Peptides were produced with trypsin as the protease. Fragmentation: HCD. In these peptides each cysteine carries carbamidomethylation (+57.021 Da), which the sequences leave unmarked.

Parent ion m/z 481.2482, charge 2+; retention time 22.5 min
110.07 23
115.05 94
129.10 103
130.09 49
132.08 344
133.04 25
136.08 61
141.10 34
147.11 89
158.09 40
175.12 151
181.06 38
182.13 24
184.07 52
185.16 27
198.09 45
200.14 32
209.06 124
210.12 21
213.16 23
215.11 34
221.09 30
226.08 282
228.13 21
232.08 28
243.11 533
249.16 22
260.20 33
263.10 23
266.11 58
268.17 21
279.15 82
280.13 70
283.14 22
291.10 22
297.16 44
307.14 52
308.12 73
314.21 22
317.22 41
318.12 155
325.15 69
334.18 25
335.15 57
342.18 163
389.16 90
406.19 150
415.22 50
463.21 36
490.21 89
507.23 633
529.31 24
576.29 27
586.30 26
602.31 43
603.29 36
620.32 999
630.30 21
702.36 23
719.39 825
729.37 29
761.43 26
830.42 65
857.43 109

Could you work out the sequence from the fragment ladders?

The precursor m/z of 481.2482 at charge 2+ translates to a neutral mass of 960.482 Da.

Reading the y ions from the C-terminus, with water plus a proton (19.018) as the start:
y1 175.12: +156.10 = R
y2 335.15: +160.03 = C(+57.02)
y3 406.19: +71.04 = A
y4 507.23: +101.04 = T
y5 620.32: +113.09 = L/I
y6 719.39: +99.07 = V
Step from the final y ion to the whole peptide (MH+): 242.10 = a gap that fits N + Q (order open)

b series read N-terminus first; origin at a proton (1.007):
b2 243.11: +242.10 = a gap that fits N + Q (order open)
b3 342.18: +99.07 = V

These singly charged ions give only part of the sequence: <242.10>VLTACR. Read L as L or I.

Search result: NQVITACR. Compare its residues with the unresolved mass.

Gap 242.10 -> NQ (242.102)
The whole peptide comes to 960.481 Da, against 960.482 measured.

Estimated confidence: 99%
Annotated peaks: 133.04 (imm. C(cam)); 158.09 (y1-NH3); 175.12 (y1); 185.16 (int. VI-CO); 200.14 (int. QV-CO); 213.16 (int. VI); 215.11 (a2); 226.08 (b2-NH3); 228.13 (int. QV); 232.08 (int. AC); 243.11 (b2); 314.21 (int. VIT); 318.12 (y2-NH3); 325.15 (b3-NH3); 335.15 (y2); 342.18 (b3); 389.16 (y3-NH3); 406.19 (y3); 415.22 (y7-H2O++); 490.21 (y4-NH3); 507.23 (y4); 602.31 (y5-H2O); 603.29 (y5-NH3); 620.32 (y5); 702.36 (y6-NH3); 719.39 (y6); 830.42 (y7-NH3)